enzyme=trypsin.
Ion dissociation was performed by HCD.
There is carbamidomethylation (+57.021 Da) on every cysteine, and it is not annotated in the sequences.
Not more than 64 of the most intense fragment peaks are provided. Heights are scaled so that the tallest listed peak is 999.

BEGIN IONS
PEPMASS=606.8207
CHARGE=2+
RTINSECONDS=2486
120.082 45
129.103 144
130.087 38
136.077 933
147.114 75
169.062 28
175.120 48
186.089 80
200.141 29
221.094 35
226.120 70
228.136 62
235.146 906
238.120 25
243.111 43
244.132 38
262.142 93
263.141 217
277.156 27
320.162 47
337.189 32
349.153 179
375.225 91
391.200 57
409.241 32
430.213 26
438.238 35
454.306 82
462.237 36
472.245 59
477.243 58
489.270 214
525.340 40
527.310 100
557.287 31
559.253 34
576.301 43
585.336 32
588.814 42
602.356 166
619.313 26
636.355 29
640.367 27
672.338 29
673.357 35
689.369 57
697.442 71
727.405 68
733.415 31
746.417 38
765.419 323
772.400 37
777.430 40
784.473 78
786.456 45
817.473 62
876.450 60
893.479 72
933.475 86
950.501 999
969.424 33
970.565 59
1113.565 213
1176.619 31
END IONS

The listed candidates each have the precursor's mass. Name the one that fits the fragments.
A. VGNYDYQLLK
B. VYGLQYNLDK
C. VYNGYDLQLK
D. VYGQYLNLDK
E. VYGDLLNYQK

Select D (VYGQYLNLDK). For the b and y ions, the match counts are 3 for A, 10 for B, 5 for C, 12 for D and 8 for E.

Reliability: 0.99
Fragment matches: y1 = 147.114; y2 = 262.142; y3 = 375.225; y4 = 489.270; y5 = 602.356; y6 = 765.419; y7 = 893.479; y8 = 950.501; y9 = 1113.565; y9^2 = 557.287; b2 = 263.141; b3 = 320.162; y1-18 = 129.103; y1-17 = 130.087; y2-18 = 244.132; y4-17 = 472.245; y7-17 = 876.450; y7-18^2 = 438.238; b4-18 = 430.213; a2 = 235.146; internal GQ = 186.089; internal LN-28 = 200.141; internal YG = 221.094; internal LN = 228.136; internal YL = 277.156; internal YGQ = 349.153; internal YLN = 391.200; internal GQYL = 462.237; imm(Y) = 136.077